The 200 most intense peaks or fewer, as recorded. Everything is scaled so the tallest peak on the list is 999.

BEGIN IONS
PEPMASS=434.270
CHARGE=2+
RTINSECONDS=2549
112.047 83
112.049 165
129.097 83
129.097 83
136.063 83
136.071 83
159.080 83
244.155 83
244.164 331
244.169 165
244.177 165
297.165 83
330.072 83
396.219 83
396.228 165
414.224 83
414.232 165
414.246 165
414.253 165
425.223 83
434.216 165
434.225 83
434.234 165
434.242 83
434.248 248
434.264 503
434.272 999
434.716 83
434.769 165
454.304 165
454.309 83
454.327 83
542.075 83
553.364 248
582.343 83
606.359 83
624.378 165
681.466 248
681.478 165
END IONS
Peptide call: GEKVPLPK, probability 0.99
Molecular formula: C40H70N10O11
From protein: ATP synthase subunit beta, mitochondrial (ATP2, P38482)
Order not shown by the fragments: G1-E2, P5-L6, P7-K8
Peak assignments: 244.16 [y2], 396.23 [b4-H2O], 414.23 [b4], 434.26 [prec++], 434.77 [prec++ isotope], 454.30 [y4], 553.36 [y5], 606.36 [b6-H2O], 624.38 [b6], 681.47 [y6]

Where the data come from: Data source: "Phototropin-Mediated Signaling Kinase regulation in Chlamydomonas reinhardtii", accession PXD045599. Sample origin: Chlamydomonas reinhardtii. The digestion used trypsin. Instrument used: TripleTOF 5600.